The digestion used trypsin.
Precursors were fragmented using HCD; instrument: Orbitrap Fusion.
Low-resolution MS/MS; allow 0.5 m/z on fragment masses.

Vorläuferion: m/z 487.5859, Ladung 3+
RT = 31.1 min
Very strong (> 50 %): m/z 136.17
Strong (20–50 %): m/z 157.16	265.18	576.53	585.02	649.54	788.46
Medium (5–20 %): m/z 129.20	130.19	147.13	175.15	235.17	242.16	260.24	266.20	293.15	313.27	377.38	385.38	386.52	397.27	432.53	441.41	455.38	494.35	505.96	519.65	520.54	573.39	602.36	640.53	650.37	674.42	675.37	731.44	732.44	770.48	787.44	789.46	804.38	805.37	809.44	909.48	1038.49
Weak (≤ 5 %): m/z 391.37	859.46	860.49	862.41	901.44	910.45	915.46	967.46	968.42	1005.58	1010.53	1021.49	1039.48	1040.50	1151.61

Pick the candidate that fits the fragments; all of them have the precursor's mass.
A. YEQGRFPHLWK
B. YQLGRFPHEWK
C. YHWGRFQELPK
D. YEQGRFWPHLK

Option D, YEQGRFWPHLK.

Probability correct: 99%
Marked peaks:
129.20	y1-H2O+
136.17	Imm-Y
147.13	y1+
242.16	y2-H2O+
260.24	y2+
265.18	a2+
293.15	b2+
391.37	b6++
397.27	y3+
494.35	y4+
585.02	y9++
640.53	y10-H2O++
649.54	y10++
967.46	b7+